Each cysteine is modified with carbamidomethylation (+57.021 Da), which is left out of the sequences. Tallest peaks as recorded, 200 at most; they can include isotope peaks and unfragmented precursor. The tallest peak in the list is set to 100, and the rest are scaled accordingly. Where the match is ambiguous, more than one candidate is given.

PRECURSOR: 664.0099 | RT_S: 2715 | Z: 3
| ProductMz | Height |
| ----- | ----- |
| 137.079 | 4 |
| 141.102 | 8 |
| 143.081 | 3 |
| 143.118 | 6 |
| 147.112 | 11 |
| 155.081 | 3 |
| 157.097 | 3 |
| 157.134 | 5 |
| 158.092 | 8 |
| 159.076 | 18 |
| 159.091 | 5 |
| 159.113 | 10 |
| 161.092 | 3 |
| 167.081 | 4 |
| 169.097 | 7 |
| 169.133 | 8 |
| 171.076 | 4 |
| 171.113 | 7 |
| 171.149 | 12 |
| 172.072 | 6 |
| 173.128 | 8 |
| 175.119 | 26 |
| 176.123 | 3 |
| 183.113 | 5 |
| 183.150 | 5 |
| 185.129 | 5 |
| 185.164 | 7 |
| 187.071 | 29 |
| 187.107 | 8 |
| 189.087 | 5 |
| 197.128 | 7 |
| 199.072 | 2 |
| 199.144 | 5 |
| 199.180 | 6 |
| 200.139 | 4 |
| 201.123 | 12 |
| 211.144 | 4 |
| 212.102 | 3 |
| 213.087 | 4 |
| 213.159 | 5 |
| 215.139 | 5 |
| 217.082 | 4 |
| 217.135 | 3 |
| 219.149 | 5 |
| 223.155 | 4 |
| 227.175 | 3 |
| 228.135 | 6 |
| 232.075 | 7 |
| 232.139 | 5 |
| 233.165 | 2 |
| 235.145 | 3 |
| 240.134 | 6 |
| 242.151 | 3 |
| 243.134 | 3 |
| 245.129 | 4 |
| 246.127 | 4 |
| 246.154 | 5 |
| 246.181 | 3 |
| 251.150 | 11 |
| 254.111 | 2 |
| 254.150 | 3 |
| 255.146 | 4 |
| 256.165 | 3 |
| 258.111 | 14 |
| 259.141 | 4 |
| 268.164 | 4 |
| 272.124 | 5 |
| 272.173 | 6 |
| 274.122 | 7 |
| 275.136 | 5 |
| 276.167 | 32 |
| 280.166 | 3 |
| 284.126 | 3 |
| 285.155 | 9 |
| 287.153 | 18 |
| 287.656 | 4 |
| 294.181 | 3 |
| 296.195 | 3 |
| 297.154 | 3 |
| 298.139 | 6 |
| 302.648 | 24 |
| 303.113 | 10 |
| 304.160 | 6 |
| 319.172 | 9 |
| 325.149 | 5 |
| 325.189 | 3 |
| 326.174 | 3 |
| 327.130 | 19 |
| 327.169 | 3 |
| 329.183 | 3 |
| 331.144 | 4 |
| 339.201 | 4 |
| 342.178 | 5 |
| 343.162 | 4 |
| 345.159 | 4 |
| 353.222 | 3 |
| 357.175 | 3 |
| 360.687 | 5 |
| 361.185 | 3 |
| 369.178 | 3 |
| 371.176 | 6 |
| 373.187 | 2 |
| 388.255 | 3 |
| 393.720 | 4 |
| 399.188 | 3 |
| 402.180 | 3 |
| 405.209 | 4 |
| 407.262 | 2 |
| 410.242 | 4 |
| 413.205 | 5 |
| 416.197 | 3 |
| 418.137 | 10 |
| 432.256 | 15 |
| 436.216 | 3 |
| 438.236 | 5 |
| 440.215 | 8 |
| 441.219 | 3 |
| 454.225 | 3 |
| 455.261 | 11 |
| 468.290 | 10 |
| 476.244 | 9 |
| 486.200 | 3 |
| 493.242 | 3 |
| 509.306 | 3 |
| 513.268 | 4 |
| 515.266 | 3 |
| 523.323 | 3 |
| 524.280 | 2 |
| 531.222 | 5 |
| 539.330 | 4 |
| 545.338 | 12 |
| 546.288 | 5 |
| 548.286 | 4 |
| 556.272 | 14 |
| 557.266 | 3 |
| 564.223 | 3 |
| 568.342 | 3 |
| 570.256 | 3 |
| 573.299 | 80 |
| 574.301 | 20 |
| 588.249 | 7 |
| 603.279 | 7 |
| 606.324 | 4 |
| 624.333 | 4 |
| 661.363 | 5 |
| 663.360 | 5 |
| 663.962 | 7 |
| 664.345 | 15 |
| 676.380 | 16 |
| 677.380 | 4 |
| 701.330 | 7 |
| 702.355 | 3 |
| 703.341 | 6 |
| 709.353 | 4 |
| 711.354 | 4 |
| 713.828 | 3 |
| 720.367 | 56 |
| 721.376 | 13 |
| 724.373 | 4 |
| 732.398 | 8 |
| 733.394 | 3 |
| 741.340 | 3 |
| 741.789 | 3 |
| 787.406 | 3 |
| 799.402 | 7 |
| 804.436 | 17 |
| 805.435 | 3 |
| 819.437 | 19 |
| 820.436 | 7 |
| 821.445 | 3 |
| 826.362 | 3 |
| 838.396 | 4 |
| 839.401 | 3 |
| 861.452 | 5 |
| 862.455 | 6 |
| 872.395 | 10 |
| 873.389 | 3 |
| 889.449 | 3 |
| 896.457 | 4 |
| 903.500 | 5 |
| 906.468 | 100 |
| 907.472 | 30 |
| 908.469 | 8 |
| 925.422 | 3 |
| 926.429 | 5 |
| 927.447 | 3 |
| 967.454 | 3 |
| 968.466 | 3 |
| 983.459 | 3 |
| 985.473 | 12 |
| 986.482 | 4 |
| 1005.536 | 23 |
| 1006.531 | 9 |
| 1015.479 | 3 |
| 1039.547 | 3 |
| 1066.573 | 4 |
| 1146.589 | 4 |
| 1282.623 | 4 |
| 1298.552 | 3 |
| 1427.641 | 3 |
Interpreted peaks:
mz,ion
141.102,PA-CO internal
143.081,AA internal
143.118,IG-CO internal
158.092,y1-NH3
159.076,a2
159.113,VS-CO internal
169.097,PA internal
171.113,IG internal
172.072,GN internal
175.119,y1
176.123,y1 13C
185.164,LV-CO internal
187.071,b2
187.107,VS internal
200.139,NL-CO internal
213.159,LV internal
217.135,FP-CO internal
228.135,NL internal
232.075,AC internal
245.129,FP internal
246.127,CI-CO internal
258.111,b3
259.141,y2-NH3
274.122,CI internal
276.167,y2
285.155,LGN internal
287.153,y5^2
287.656,y5^2 13C
298.139,PAE internal
303.113,AAC internal
331.144,CIG internal
342.178,GLGN internal
345.159,ACI internal
360.687,y6^2
361.185,y6^2 13C
399.188,PAET internal
402.180,ACIG internal
405.209,y3
416.197,AACI internal
418.137,b4
476.244,y4
531.222,b5
556.272,y5-NH3
573.299,y5
574.301,y5 13C
588.249,b6
701.330,b7
702.355,y6-H2O
703.341,y6-NH3
720.367,y6
721.376,y6 13C
819.437,y7
820.436,y7 13C
821.445,y7 13C2
872.395,b9
889.449,y8-NH3
906.468,y8
907.472,y8 13C
908.469,y8 13C2
985.473,b10
986.482,b10 13C
1005.536,y9
1006.531,y9 13C
Possible identities:
1. DAACIGLGNLVSVFPAETR, 99%
PTMs: only the fixed ones; Monoisotopic mass: 1988.9990 Da; Precursor error: +4.5 ppm; Explained intensity: 53%; Cleavages seen: 16 of 18; Protein match: Armadillo type fold (EmuJ_000222600, A0A087W110); Position in protein: 401-419; Measured neutral mass: 1989.008 Da

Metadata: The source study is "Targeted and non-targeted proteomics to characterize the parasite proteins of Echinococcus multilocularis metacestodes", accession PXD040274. Sampled organism(s): Echinococcus multilocularis. The sample: material: metacestode vesicle tissue; method: nanoLC C18, Q Exactive, data-dependent label-free. Proteins were cut into peptides with trypsin. The fragments were produced by HCD.